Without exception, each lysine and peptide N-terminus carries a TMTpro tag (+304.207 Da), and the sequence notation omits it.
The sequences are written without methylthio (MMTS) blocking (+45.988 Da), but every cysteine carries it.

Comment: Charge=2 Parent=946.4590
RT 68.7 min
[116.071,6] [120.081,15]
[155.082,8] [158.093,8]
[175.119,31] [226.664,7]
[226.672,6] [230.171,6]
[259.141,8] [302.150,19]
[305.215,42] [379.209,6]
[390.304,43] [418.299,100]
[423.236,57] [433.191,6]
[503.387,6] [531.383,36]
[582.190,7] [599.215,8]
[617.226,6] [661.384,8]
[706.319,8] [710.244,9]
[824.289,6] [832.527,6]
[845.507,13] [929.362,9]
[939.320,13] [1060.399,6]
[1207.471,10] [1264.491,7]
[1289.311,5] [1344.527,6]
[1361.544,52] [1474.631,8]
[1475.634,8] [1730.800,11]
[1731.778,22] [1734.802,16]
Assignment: IIPGFMCQGGDFTR
How sure: 0.99
Molecular formula: C77[13C]7H131N19[15N]2O22S3 | Precursor mass error: -4.3 ppm | Explained intensity: 78% | Precursor neutral mass: 1890.903 Da | Residues whose order the peaks leave open: C7-D11, F12-T13
Fragment ions: 418.299 (b1) | 423.236 (y3) | 1361.544 (y12) | 390.304 (a1) | 305.215 (intact tag) | 531.383 (b2) | 175.119 (y1) | 302.150 (PGF internal) | 120.081 (imm F) | 1207.471 (y10) | 929.362 (y8) | 710.244 (PGFMCQ internal) | 1475.634 (y13 M+1) | 155.082 (PG internal) | 1474.631 (y13) | 259.141 (y2-NH3) | 158.093 (y1-NH3) | 1264.491 (y11) | 582.190 (PGFMC internal) | 832.527 (b5) | 503.387 (a2) | 433.191 (PGFM internal) | 1060.399 (y9) | 1344.527 (y12-NH3)

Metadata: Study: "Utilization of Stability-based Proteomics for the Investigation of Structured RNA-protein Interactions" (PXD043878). The analysed material came from Homo sapiens. Recorded for this sample: strain: LNCaP; material: nuclear lysate. Digestion protease: trypsin. These are HCD spectra acquired on Orbitrap Exploris 480.